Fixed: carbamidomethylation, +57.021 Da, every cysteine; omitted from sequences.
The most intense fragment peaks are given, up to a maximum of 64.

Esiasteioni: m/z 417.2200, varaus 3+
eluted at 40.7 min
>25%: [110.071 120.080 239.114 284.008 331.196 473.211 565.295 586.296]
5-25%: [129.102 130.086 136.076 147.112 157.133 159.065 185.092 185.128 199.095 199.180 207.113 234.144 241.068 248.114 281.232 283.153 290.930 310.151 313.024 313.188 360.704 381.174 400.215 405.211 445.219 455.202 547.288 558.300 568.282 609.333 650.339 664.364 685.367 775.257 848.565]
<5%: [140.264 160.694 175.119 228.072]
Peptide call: HTAYLVFSPSK
How sure: 0.90
Close rivals: -
Modified residues: none; Calculated mass: 1248.6503 Da; From protein: Alpha-2-macroglobulin (A2M, P01023); Measured neutral mass: 1248.638 Da; Residues the ladder does not order: H1-T2, F7-S8
Fragment matches: immonium H (110.071); immonium F (120.080); y1-H2O (129.102); y1-NH3 (130.086); immonium Y (136.076); y1 (147.112); int. SP (185.092); y2 (234.144); b2 (239.114); y5++ (283.153); b3 (310.151); y3-H2O (313.188); y3 (331.196); y4-H2O (400.215); a4 (445.219); b4-H2O (455.202); b4 (473.211); y5-H2O (547.288); a5 (558.300); y5 (565.295); b5-H2O (568.282); b5 (586.296); y6 (664.364); b6 (685.367)

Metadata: The sample under study is from Homo sapiens. Ions fragmented via HCD.